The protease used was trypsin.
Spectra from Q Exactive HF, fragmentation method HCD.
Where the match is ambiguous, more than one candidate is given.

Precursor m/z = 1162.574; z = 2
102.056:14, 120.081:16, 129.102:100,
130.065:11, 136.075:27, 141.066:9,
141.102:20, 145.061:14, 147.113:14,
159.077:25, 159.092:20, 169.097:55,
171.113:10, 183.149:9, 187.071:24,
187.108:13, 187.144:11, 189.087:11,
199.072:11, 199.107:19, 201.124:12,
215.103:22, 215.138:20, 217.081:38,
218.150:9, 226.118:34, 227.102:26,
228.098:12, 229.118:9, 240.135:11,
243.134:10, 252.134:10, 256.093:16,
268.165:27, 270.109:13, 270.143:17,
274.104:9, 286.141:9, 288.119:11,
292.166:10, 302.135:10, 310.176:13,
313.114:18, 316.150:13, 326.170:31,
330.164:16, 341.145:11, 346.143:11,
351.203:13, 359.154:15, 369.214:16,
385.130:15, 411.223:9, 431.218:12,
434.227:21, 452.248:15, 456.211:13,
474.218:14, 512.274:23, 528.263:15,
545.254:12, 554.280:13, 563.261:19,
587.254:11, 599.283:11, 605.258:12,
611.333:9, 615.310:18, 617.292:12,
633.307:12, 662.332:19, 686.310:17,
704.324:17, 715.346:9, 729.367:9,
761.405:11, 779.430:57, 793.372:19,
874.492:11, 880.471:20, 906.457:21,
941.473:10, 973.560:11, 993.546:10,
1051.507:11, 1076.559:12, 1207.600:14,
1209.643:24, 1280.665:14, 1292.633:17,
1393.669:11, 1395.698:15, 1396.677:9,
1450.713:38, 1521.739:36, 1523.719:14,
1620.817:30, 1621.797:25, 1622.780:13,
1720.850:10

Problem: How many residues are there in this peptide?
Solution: Residue count: 23.

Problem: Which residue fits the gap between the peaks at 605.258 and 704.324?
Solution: The spacing of 99.066 matches valine (V), whose residue mass is 99.068.

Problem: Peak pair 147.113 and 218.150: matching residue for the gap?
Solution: The spacing comes out at 71.037. That corresponds to alanine (A), residue mass 71.037.

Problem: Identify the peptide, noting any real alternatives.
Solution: {"ASSLDMVVAGTSEAVLMVESEAK": "99%"}

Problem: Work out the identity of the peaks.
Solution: 102.056 immonium E, 129.102 y(1)-H2O, 141.066 b(2)-H2O, 147.113 y(1), 159.077 b(2), 201.124 y(2)-NH3, 218.150 y(2), 228.098 b(3)-H2O, 270.109 internal SEA-H2O, 288.119 internal SEA, 316.150 internal SLD, 330.164 y(3)-NH3, 346.143 internal DMV, 434.227 y(4), 456.211 b(5)-H2O, 474.218 b(5), 545.254 y(5)-H2O, 563.261 y(5), 587.254 b(6)-H2O, 605.258 b(6), 662.332 y(6), 686.310 b(7)-H2O, 704.324 b(7), 793.372 y(7), 906.457 y(8), 1076.559 y(10), 1292.633 y(12), 1393.669 y(13), 1450.713 y(14), 1521.739 y(15), 1620.817 y(16)